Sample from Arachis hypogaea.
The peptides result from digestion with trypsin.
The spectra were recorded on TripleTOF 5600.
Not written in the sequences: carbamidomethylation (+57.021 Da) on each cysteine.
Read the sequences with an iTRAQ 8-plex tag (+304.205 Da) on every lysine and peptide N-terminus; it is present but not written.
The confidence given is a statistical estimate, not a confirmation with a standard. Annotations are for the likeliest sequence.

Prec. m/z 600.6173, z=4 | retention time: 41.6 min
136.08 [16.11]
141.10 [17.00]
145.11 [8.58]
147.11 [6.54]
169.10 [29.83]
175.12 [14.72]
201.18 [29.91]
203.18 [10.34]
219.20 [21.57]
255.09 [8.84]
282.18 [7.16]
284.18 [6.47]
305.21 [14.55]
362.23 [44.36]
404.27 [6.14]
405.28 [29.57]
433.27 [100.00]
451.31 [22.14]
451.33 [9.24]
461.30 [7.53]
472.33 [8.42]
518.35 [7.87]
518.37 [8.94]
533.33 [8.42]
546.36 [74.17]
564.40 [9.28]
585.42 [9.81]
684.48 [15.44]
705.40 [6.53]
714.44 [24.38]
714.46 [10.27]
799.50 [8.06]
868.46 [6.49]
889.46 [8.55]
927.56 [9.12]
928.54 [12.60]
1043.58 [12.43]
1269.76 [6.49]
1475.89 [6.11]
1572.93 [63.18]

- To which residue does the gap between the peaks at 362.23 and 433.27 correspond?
  The difference is 71.04, which corresponds to alanine (A), residue mass 71.04.

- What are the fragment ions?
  {"y1 +R": 175.12, "y4 +ALI": 472.33, "y6 +VL": 684.48, "y7 +D": 799.50, "y8 +E": 928.54, "y9 +D": 1043.58, "y10 +K": 1475.89, "y11 +P": 1572.93, "y14(2+) +PAL": 927.56, "b1 +G": 362.23, "b2 +A": 433.27, "b3 +I": 546.36, "b5 +PA": 714.44, "a2": 405.28, "a3": 518.35, "internal PA-CO": 141.10, "internal PA": 169.10, "internal PKDED": 889.46, "intact tag": 305.21}

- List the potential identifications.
  GAIPALPKDEDVLALIR (almost certain, 99%)

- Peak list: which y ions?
  y1, y4, y6, y7, y8, y9, y10, y11 and y14.

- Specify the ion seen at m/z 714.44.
  The identity of the m/z 714.44 peak is b5: the first 5 residues (GAIPA), charge 1+.